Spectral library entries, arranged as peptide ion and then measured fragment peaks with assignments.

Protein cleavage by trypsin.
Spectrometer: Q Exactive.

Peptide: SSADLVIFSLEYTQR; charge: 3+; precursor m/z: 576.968
  [102.055]=13 (immonium E)
  [105.176]=4
  [110.072]=8
  [116.072]=5
  [118.067]=3
  [120.081]=100 (immonium F)
  [129.066]=5
  [129.102]=24
  [130.087]=3
  [136.076]=28 (immonium Y)
  [147.076]=9 (a2)
  [147.113]=6
  [159.093]=6
  [173.129]=7 (internal SL-28)
  [175.072]=9 (b2)
  [175.120]=31 (y1)
  [199.180]=7
  [201.125]=16 (internal SL)
  [230.114]=6 (internal TQ)
  [233.162]=4
  [262.637]=3
  [286.148]=7 (y2-17)
  [300.156]=7 (internal ADL)
  [330.181]=7
  [361.142]=7
  [369.179]=4
  [387.193]=6 (y3-17)
  [403.891]=4
  [404.225]=7 (y3)
  [435.762]=4
  [442.341]=5
  [442.402]=5
  [457.229]=9
  [466.798]=4
  [545.291]=5 (a6)
  [555.280]=6 (b6-18)
  [567.286]=24 (y4)
  [573.285]=5 (b6)
  [614.070]=4
  [696.328]=23 (y5)
  [896.443]=14 (y7)
  [1043.512]=10 (y8)
  [1186.668]=6
  [1237.450]=5
  [1388.081]=5
Certainty: 0.99

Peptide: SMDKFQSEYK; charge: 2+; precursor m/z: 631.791
  [101.072]=8 (immonium Q)
  [104.053]=9 (immonium M)
  [106.393]=6
  [120.081]=6 (immonium F)
  [129.103]=100 (y1-18)
  [130.086]=37 (y1-17)
  [132.848]=7
  [136.076]=38 (immonium Y)
  [139.757]=6
  [143.081]=87
  [147.113]=38 (y1)
  [175.119]=10
  [191.085]=48 (a2)
  [199.145]=10
  [219.078]=9 (b2)
  [226.118]=32
  [228.133]=10
  [244.129]=9
  [254.149]=16
  [276.136]=9
  [310.176]=30 (y2)
  [333.188]=14
  [444.261]=24
  [526.252]=12 (y4)
  [751.323]=86
  [801.368]=15 (y6)
  [803.348]=11
  [864.403]=45
  [975.433]=15
  [1044.493]=18 (y8)
Certainty: 0.99

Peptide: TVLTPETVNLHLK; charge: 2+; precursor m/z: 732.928
  [101.072]=6
  [104.054]=5
  [110.072]=18 (immonium H)
  [120.081]=9
  [128.107]=6
  [130.086]=6 (y1-17)
  [136.076]=3
  [147.113]=7 (y1)
  [152.108]=2
  [159.076]=2
  [171.113]=3 (internal TP-28)
  [173.129]=100 (a2)
  [175.119]=8
  [185.164]=2
  [187.144]=8 (internal LT-28)
  [199.109]=11 (internal TP)
  [199.182]=8
  [200.140]=4
  [201.124]=85 (b2)
  [215.139]=16 (internal LT)
  [223.157]=3 (internal LH-28)
  [227.103]=12 (internal PE)
  [227.176]=3
  [251.152]=13 (internal LH)
  [257.197]=23
  [260.197]=7 (y2)
  [284.162]=3
  [296.198]=4 (b3-18)
  [310.140]=6 (internal TPE-18)
  [314.208]=16 (b3)
  [315.167]=2 (internal TVN)
  [328.153]=3 (internal TPE)
  [333.155]=3
  [365.193]=2 (internal NLH)
  [397.256]=20 (y3)
  [409.206]=2
  [415.256]=3 (b4)
  [442.564]=2
  [510.341]=6 (y4)
  [526.302]=2
  [541.260]=5 (internal PETVN)
  [565.305]=2
  [624.383]=8 (y5)
  [626.348]=11
  [654.344]=5 (internal PETVNL)
  [723.451]=6 (y6)
  [763.405]=10
  [773.399]=3
  [791.406]=14
  [824.498]=19 (y7)
  [857.410]=2
  [886.488]=2
  [904.482]=9
  [905.474]=4
  [953.538]=11 (y8)
  [1005.539]=2
  [1050.597]=70 (y9)
  [1090.577]=2
  [1151.642]=9 (y10)
  [1173.300]=2
  [1251.272]=2
  [1264.716]=9 (y11)
  [1377.011]=3
  [1485.260]=2
Certainty: 0.99